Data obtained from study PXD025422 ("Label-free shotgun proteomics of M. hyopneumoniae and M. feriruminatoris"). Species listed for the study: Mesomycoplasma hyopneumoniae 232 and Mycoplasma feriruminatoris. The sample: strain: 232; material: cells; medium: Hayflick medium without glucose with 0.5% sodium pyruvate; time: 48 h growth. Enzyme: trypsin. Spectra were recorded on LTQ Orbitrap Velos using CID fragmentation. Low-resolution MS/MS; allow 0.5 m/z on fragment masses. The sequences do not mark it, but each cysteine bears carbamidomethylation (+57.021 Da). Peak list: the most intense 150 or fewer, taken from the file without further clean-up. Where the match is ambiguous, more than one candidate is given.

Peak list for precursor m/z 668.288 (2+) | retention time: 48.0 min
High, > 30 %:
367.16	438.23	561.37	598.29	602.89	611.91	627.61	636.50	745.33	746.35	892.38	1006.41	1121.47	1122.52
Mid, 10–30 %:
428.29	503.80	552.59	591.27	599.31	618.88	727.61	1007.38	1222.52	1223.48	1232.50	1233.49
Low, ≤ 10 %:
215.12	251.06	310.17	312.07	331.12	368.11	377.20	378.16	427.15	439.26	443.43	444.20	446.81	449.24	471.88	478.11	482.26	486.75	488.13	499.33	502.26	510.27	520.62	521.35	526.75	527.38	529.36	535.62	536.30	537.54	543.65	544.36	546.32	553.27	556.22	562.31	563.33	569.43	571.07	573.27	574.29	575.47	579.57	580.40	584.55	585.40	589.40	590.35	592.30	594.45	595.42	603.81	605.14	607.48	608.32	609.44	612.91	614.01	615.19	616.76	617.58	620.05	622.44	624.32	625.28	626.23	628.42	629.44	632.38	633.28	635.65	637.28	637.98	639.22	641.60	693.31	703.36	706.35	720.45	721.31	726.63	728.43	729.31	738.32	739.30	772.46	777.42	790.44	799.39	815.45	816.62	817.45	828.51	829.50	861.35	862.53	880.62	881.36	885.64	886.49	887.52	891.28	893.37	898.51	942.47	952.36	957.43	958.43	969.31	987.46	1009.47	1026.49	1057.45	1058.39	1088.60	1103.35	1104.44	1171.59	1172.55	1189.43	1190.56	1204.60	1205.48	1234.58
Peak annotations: 310.17 = y2 | 367.16 = y3 | 438.23 = y4 | 598.29 = y5 | 745.33 = y6 | 892.38 = y7 | 1006.41 = y8 | 503.80 = y8^2+ | 1121.47 = y9 | 561.37 = y9^2+ | 1222.52 = y10 | 611.91 = y10^2+ | 215.12 = b2 | 444.20 = b4 | 591.27 = b5 | 738.32 = b6 | 969.31 = b8 | 1026.49 = b9 | 1189.43 = b10 | 1104.44 = y9-17 | 427.15 = b4-17 | 573.27 = b5-18 | 574.29 = b5-17 | 721.31 = b6-17 | 881.36 = b7-17 | 952.36 = b8-17 | 368.11 = y3 13C | 439.26 = y4 13C | 575.47 = b5-17 13C | 592.30 = b5 13C | 599.31 = y5 13C | 739.30 = b6 13C | 746.35 = y6 13C | 893.37 = y7 13C | 1007.38 = y8 13C | 1122.52 = y9 13C | 1190.56 = b10 13C | 1223.48 = y10 13C
Peptide candidates:
1. ITDNM[Oxidation]FCAGYK: very strong, 99%
Chemical formula: C57H86N14O19S2
Intensity explained: 55%
Cleavages seen: 10 of 10
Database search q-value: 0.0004
From protein: Prothrombin (F2, P00735)
Position in protein: 547-557
Taxon: Bos taurus
Neutral mass: 1334.561 Da
Order not fixed by the main ion series: none